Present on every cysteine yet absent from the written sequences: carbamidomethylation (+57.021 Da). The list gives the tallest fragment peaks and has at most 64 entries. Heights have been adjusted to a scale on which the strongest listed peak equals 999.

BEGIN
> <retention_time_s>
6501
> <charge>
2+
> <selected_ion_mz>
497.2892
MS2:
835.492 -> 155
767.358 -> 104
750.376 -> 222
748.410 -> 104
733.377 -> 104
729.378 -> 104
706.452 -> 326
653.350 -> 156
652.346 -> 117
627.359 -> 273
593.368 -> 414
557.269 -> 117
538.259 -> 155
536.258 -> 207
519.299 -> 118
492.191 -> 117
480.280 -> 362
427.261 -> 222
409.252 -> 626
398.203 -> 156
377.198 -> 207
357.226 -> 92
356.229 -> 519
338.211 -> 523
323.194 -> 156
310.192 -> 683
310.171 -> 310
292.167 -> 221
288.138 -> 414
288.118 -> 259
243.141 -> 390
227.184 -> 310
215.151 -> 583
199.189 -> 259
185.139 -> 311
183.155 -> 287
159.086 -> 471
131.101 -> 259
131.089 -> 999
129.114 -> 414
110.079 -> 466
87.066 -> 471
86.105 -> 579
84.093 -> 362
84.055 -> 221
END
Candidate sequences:
- SAELIAVYK, 99%
PTMs: none
Calculated mass: 992.5542 Da
Cleavages seen: 6 of 8
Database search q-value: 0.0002
Protein match: Threonine--tRNA ligase (thrS, P56071)
Position in protein: 2-10
Observed mass: 992.564 Da
Assignments: 310.171 [y2]; 409.252 [y3]; 480.280 [y4]; 593.368 [y5]; 706.452 [y6]; 835.492 [y7]; 288.118 [b3]; 292.167 [y2-H2O]

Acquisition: Sample details: organism: Helicobacter pylori. The digestion used trypsin.